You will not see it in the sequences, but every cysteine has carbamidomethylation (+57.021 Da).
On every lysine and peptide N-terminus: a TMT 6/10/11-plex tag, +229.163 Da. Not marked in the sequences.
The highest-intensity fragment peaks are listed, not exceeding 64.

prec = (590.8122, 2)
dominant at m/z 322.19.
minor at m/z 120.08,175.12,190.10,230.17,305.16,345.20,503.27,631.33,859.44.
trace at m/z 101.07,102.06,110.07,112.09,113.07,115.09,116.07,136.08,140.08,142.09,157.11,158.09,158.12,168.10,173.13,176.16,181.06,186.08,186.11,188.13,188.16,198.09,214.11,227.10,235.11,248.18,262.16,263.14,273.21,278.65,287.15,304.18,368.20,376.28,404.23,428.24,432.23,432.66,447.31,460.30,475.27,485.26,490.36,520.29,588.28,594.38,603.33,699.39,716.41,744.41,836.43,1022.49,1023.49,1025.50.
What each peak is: 101.07 (immonium Q) | 112.09 (immonium R-NH3) | 120.08 (immonium F) | 157.11 (y1-H2O) | 158.09 (y1-NH3) | 175.12 (y1) | 230.17 (intact tag) | 304.18 (y2-H2O) | 305.16 (y2-NH3) | 322.19 (y2) | 345.20 (b1) | 404.23 (a2) | 432.23 (b2) | 475.27 (a3) | 485.26 (b3-H2O) | 503.27 (b3) | 603.33 (a4) | 631.33 (b4) | 716.41 (a5) | 744.41 (b5) | 836.43 (y7) | 859.44 (b6)
Top candidate: DSAQLDFR [99%]
Molecular formula: C48[13C]4H82N13[15N]O17 | Mass error: +1.0 ppm | Explained intensity: 73% | Bonds covered: 7 of 7 | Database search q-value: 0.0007 | Source protein: RNA binding motif protein 6 (Rbm6, S4R1W5) | Residues: 109-116 | Taxon: Mus musculus | Neutral mass: 1179.610 Da

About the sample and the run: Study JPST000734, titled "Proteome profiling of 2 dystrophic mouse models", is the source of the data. Material from Mus musculus was analysed. Sample conditions: strain: C57BL/6 background; material: tibialis anterior muscle; health: mixed: healthy and Duchenne muscular dystrophy models; time: 16 weeks of age; multiplexed genotypes: wild type, mdx, mdx52 (3 mice each); fraction: IEF fraction 19. Peptides were generated by digestion with trypsin. Instrument and fragmentation method: Q Exactive, HCD.